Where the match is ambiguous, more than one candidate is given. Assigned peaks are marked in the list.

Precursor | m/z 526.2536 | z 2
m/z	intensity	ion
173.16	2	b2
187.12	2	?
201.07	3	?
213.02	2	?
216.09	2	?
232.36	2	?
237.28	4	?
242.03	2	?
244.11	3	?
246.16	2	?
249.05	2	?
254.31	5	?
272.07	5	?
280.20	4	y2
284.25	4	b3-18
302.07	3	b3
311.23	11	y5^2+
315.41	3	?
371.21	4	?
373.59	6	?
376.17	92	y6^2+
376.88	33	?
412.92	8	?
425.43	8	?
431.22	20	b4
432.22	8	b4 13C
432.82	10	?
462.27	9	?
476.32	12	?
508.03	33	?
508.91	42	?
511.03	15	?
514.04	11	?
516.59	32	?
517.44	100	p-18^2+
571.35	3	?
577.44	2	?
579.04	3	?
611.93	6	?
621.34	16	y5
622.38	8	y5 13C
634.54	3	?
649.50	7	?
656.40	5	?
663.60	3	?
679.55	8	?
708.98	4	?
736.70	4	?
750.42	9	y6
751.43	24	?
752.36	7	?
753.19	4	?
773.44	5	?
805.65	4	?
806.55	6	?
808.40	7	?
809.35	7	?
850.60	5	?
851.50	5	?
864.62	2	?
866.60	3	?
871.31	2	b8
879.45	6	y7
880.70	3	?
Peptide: ATEEPEDVR(+6.02) (prob. 95%)
Modified residues: a heavy SILAC label on R9
Molecular formula: C36[13C]6H68N12O19
Error: +0.1 ppm
Intensity explained: 42%
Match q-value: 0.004
Taxon: Homo sapiens
Order taken from the database: A1-T2, P5-D7

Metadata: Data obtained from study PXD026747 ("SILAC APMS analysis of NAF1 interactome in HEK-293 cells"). The biological material was derived from Homo sapiens. Recorded for this sample: strain: Flp-In T-REx 293; material: cells; time: 3 h induction. Digestion protease: trypsin. Spectra from LTQ Orbitrap Elite. Fragment m/z values are accurate only to about 0.5.